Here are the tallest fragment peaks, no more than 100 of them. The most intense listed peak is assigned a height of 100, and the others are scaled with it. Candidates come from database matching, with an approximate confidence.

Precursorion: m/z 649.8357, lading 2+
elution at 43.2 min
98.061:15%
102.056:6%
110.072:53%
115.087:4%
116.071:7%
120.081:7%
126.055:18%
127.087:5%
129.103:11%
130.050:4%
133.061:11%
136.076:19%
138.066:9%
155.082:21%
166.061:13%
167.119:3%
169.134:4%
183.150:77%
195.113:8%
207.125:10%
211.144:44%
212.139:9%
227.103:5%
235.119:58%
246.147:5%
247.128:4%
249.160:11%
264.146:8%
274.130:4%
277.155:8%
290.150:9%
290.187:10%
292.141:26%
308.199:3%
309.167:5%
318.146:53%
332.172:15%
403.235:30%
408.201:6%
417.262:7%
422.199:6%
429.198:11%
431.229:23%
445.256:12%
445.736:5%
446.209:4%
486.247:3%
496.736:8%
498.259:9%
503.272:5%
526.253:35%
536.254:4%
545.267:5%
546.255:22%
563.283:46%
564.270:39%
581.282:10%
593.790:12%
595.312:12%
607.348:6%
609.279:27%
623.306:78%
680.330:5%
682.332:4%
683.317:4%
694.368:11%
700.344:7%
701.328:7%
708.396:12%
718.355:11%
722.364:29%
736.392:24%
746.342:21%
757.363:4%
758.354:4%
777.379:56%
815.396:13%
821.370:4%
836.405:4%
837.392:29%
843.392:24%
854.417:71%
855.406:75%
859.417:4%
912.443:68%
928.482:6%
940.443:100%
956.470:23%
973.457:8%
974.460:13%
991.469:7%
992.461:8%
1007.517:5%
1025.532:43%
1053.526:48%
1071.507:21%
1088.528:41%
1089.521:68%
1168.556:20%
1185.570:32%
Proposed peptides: {"LPPHPGHPGYIN": "99%"}
Modifications: none; Molecular formula: C61H87N17O15; Neutral mass: 1297.657 Da
Fragment annotation:
* 133.061 = y1
* 246.147 = y2
* 563.283 = y5
* 700.344 = y6
* 757.363 = y7
* 854.417 = y8
* 991.469 = y9
* 1088.528 = y10
* 211.144 = b2
* 308.199 = b3
* 445.256 = b4
* 736.392 = b7
* 445.736 = b9++
* 1053.526 = b10
* 546.255 = y5-NH3
* 683.317 = y6-NH3
* 837.392 = y8-NH3
* 1071.507 = y10-NH3
* 536.254 = y10-NH3++
* 1168.556 = y11-NH3
* 290.187 = b3-H2O
* 183.150 = a2
* 417.262 = a4
* 708.396 = a7
* 1025.532 = a10
* 292.141 = int(HPG)
* 318.146 = int(PGY)
* 332.172 = int(PPH)
* 429.198 = int(HPGH)
* 431.229 = int(PGYI)
* 486.247 = int(PPHPG)
* 526.253 = int(PHPGH)
* 609.279 = int(PGHPGY)
* 623.306 = int(PPHPGH)
* 110.072 = immonium H
* 136.076 = immonium Y

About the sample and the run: The sample was sourced from Homo sapiens. Recorded for this sample: material: tooth enamel (archaeological remains). Undigested sample; no protease applied. Instrument: Q Exactive.